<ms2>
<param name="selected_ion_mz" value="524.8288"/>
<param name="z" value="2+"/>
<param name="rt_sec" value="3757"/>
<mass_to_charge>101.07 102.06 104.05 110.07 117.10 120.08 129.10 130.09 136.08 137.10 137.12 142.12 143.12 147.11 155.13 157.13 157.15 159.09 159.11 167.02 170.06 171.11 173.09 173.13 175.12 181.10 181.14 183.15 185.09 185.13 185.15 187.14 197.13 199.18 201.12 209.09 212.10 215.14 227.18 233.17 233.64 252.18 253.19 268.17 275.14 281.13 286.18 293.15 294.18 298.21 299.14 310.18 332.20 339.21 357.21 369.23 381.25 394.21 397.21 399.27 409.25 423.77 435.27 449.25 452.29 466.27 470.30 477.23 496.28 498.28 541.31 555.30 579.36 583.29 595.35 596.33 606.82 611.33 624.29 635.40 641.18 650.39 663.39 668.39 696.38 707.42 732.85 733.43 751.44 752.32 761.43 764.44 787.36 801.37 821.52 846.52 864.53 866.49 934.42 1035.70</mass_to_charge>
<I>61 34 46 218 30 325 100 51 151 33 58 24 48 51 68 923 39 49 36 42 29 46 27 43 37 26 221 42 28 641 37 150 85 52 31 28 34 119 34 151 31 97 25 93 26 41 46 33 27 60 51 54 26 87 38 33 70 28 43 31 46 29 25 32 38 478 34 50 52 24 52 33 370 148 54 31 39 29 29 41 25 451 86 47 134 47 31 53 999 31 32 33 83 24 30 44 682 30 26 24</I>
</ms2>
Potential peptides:
#1 AIITALGVER[+6.0201], probability 99%
Mods: a heavy SILAC label on R10; Chemical formula: C40[13C]6H83N13O14; Mass error: +4.5 ppm; Intensity explained: 62%; Bonds covered: 8 of 9; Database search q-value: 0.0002; From protein: Stalled ribosome sensor GCN1 (GCN1, Q92616); Residues: 1872-1881; Neutral mass: 1047.643 Da
Annotated peaks: 102.06 -> E immonium | 143.12 -> int LG-CO | 157.13 -> a2 | 171.11 -> int LG | 173.09 -> int TA | 181.14 -> y1 | 185.13 -> b2 | 187.14 -> int IT-CO | 197.13 -> int IT-H2O | 199.18 -> int II-CO | 215.14 -> int IT | 227.18 -> int II | 268.17 -> int ITA-H2O | 286.18 -> int ITA | 293.15 -> y2-NH3 | 298.21 -> b3 | 310.18 -> y2 | 381.25 -> b4-H2O | 399.27 -> b4 | 409.25 -> y3 | 423.77 -> y8-H2O++ | 452.29 -> b5-H2O | 466.27 -> y4 | 470.30 -> b5 | 579.36 -> y5 | 650.39 -> y6 | 733.43 -> y7-H2O | 751.44 -> y7 | 846.52 -> y8-H2O | 864.53 -> y8

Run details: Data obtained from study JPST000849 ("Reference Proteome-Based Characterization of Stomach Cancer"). The sample originates from Homo sapiens. Experimental condition: strain: SNU-16; material: cells; health: stomach cancer; fraction: fraction 6. Protease: trypsin. Peptides were fragmented with HCD and the spectra were recorded on Q Exactive.